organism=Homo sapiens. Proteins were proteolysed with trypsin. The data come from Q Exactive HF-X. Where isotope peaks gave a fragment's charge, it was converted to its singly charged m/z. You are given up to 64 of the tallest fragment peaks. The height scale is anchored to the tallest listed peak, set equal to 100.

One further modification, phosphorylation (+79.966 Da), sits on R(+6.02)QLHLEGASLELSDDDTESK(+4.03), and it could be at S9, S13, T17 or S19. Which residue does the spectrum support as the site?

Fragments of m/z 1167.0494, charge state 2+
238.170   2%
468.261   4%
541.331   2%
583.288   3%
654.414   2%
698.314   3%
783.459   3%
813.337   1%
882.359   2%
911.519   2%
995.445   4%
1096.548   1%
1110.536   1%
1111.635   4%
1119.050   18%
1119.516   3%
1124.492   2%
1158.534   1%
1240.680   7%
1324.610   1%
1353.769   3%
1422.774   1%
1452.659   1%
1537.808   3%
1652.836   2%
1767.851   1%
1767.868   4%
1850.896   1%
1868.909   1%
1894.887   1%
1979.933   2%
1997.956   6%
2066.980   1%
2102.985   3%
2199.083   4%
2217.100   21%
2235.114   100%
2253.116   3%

Modified at S13: R(+6.02)QLHLEGASLELS(+79.97)DDDTESK(+4.03). It is S13, and not S9, that fits b10 at 1111.635, b11 at 1240.680 and b12 at 1353.769. There is a fit between y4 at 468.261, y5 at 583.288 and y7 at 813.337 and S13, and none between y4 at 468.261, y5 at 583.288 and y7 at 813.337 and T17. Modification at S13 explains y2 at 238.170, y4 at 468.261 and y5 at 583.288; modification at S19 does not.

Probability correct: 0.99
Assigned peaks: b11 = 1240.680, b18-H3PO4 = 1997.956, b16-H3PO4 = 1767.868, y4 = 468.261, y9-H3PO4 = 995.445, b10 = 1111.635, b6 = 783.459, b14-H3PO4 = 1537.808, b12 = 1353.769, y5 = 583.288, y6 = 698.314, b8 = 911.519, y2 = 238.170, y8-H3PO4 = 882.359, b15-H3PO4 = 1652.836, b4 = 541.331, b5 = 654.414, y10-H3PO4 = 1124.492, b17-H3PO4 = 1868.909, y12-H3PO4 = 1324.610, b13-H3PO4 = 1422.774, y14-H3PO4 = 1452.659, y7 = 813.337, parent-NH3^2+ = 1158.534